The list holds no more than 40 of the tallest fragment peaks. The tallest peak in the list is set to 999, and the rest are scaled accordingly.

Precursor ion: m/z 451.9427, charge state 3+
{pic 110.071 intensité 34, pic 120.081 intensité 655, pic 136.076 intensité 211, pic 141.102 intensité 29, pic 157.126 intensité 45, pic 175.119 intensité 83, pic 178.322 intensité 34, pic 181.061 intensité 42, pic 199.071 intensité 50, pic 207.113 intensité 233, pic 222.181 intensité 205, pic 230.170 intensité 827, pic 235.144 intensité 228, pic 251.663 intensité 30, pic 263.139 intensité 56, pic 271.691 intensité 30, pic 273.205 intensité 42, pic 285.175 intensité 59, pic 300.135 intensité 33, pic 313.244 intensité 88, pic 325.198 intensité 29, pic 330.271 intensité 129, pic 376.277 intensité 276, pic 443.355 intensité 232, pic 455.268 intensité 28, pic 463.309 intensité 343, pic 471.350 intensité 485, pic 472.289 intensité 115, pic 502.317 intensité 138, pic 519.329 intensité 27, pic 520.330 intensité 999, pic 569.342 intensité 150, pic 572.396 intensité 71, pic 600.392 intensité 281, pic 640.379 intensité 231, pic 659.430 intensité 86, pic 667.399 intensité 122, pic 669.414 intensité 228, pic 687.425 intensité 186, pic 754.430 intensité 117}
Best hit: K(tmt)IESFGSK(tmt) [0.95]
Mods: a TMT 6/10/11-plex tag on K1 and a TMT 6/10/11-plex tag on K8 | Mass error: -0.5 ppm | Backbone bonds with an ion: 6 of 7 | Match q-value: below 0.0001 | Precursor neutral mass: 1352.806 Da | Residues whose order the peaks leave open: K1-I2
Ions assigned: 520.33 [y3]; 230.17 [intact tag]; 120.08 [F immonium]; 471.35 [b2]; 463.31 [y2]; 600.39 [b3]; 376.28 [y1]; 443.36 [a2]; 669.41 [b4-H2O]; 687.43 [b4]; 502.32 [y3-H2O]; 330.27 [a1]; 667.40 [y4]; 754.43 [y5]; 659.43 [a4]; 572.40 [a3]; 251.66 [y3-H2O++]; 325.20 [y4-H2O++]

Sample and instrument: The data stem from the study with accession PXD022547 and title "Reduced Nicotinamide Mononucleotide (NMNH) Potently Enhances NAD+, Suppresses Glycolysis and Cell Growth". Sample: Homo sapiens. Sample conditions: material: cultured cells. The digestion used trypsin. Mass spectrometer Orbitrap Fusion Lumos, fragmentation HCD.